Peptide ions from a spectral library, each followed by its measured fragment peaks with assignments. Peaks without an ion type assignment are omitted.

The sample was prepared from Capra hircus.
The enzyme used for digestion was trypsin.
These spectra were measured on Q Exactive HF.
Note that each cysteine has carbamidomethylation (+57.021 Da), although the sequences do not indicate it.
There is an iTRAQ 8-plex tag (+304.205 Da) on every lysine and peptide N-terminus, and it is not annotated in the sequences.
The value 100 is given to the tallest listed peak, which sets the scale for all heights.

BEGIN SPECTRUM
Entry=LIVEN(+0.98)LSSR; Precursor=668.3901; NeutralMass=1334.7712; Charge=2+
#, m/z, rel_int, assignment
1, 102.055, 7, imm. E
2, 112.087, 15, imm. R-NH3
3, 158.093, 17, y1-NH3
4, 175.119, 43, y1
5, 201.124, 6, internal LS
6, 213.160, 7, internal IV
7, 229.119, 10, internal VE
8, 245.077, 6, internal EN(+0.98)
9, 245.125, 13, y2-NH3
10, 262.152, 7, y2
11, 332.156, 16, y3-NH3
12, 344.145, 19, internal VEN(+0.98)
13, 349.184, 8, y3
14, 390.298, 12, a1
15, 418.293, 71, b1
16, 444.256, 8, y4-H2O
17, 457.232, 10, internal IVEN(+0.98)
18, 462.267, 100, y4
19, 503.383, 6, a2
20, 531.376, 27, b2
21, 577.293, 28, y5
22, 630.442, 11, b3
23, 688.329, 6, y6-H2O
24, 706.336, 15, y6
25, 805.405, 47, y7
26, 874.513, 19, b5
27, 918.488, 62, y8
END SPECTRUM
Assignment confidence: 0.99

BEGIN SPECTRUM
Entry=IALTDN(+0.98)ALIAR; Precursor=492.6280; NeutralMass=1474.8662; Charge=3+
#, m/z, rel_int, assignment
1, 112.087, 4, imm. R-NH3
2, 157.134, 13, internal AL-CO
3, 158.092, 6, y1-NH3
4, 175.119, 46, y1
5, 185.128, 12, internal AL
6, 187.145, 3, internal LT-CO
7, 189.087, 5, internal TD-CO
8, 197.129, 11, internal LT-H2O
9, 199.180, 6, internal LI-CO
10, 215.140, 5, internal LT
11, 217.082, 5, internal TD
12, 227.176, 5, internal LI
13, 229.130, 15, y2-NH3
14, 231.062, 6, internal DN(+0.98)
15, 246.156, 15, y2
16, 298.214, 3, internal ALI
17, 300.156, 7, internal N(+0.98)AL
18, 302.100, 7, internal DN(+0.98)A
19, 342.214, 8, y3-NH3
20, 359.241, 21, y3
21, 390.298, 15, a1
22, 415.183, 4, internal DN(+0.98)AL
23, 418.292, 100, b1
24, 461.334, 6, a2
25, 472.324, 31, y4
26, 489.329, 98, b2
27, 543.361, 58, y5
28, 574.422, 5, a3
29, 602.415, 15, b3
30, 641.359, 6, y6-NH3
31, 658.388, 46, y6
32, 755.402, 3, y7-H2O
33, 773.416, 23, y7
34, 874.460, 10, y8
END SPECTRUM
Assignment confidence: 0.99

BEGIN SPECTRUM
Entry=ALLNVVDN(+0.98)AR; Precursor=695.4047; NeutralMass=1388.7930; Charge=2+
#, m/z, rel_int, assignment
1, 112.087, 2, imm. R-NH3
2, 158.093, 6, y1-NH3
3, 175.119, 18, y1
4, 229.129, 6, y2-NH3
5, 246.156, 100, y2
6, 305.210, 5, intact tag
7, 343.172, 5, y3-H2O
8, 344.156, 4, y3-NH3
9, 348.252, 3, a1
10, 361.183, 23, y3
11, 376.247, 26, b1
12, 461.337, 3, a2
13, 489.329, 12, b2
14, 575.272, 2, y5
15, 602.414, 6, b3
16, 716.456, 14, b4
17, 787.529, 2, a5
18, 788.391, 3, y7
19, 815.530, 3, b5
20, 901.467, 2, y8
21, 1014.563, 4, y9
END SPECTRUM
Assignment confidence: 0.99